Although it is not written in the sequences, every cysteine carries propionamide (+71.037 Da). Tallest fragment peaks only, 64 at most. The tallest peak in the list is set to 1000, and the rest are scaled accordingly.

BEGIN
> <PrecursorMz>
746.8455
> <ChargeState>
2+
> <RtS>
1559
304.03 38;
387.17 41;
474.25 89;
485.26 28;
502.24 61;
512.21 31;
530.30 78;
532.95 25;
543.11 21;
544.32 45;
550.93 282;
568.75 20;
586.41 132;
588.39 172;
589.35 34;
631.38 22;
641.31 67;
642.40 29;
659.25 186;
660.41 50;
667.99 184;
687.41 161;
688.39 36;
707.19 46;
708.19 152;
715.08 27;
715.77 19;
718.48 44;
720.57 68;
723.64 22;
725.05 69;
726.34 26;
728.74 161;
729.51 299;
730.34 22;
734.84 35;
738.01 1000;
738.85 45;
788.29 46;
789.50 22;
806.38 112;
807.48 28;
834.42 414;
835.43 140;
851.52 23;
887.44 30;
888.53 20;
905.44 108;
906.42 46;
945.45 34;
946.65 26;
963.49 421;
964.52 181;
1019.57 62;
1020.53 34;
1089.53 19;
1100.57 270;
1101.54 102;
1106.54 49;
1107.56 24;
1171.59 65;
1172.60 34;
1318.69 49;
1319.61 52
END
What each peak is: y3 at 387.17, y4 at 474.25, y5 at 588.39, y6 at 687.41, y7 at 834.42, y8 at 963.49, y9 at 1100.57, y9²⁺ at 550.93, y10 at 1171.59, y10²⁺ at 586.41, y11²⁺ at 667.99, y12²⁺ at 718.48, b5 at 530.30, b6 at 659.25, b7 at 806.38, b8 at 905.44, b9 at 1019.57, b10 at 1106.54, b12 at 1318.69, y8-H2O at 945.45, b5-H2O at 512.21, b6-H2O at 641.31, b7-H2O at 788.29, b8-H2O at 887.44, b10-NH3 at 1089.53, a5 at 502.24, a6 at 631.38, precursor-H2O²⁺ at 738.01, y5 isotope at 589.35, b6-H2O isotope at 642.40, b6 isotope at 660.41, y6 isotope at 688.39, b7 isotope at 807.48, y7 isotope at 835.43, b8-H2O isotope at 888.53, b8 isotope at 906.42, y8 isotope at 964.52, b9 isotope at 1020.53, y9 isotope at 1101.54, b10 isotope at 1107.56, y10 isotope at 1172.60
Peptide: GTYAHEFVNSPDR
P(correct): 0.99
Also possible: nothing close
Calculated monoisotopic mass: 1491.6743 Da; Bonds covered: 11 of 12; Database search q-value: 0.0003; Neutral mass: 1491.676 Da; Residues the ladder does not order: P11-D12

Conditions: Metaproteomics of a methanogenic limonene-degrading enrichment culture containing Methanosaeta and the Omnitrophica (OP3) epibiont Candidatus Velamenicoccus archaeovorus, to study its predatory metabolism. Two replicate cultures were split by differential centrifugation into three cell fractions (10kS cells, 100S aggregates, 100S cells), each separated by SDS-PAGE into 10 gel slices. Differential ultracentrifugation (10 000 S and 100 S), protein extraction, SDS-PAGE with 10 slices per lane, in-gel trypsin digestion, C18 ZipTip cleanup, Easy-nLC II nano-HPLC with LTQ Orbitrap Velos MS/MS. Sample conditions: run type: fraction series; organism: Methanosaeta and Candidatus Velamenicoccus archaeovorus (enrichment culture); material: cells; medium: methanogenic medium with limonene as carbon source; fraction: gel slice 10. Cleaved with trypsin. Data were collected with CID fragmentation on LTQ Orbitrap Velos. Fragment tolerance: 0.5 m/z.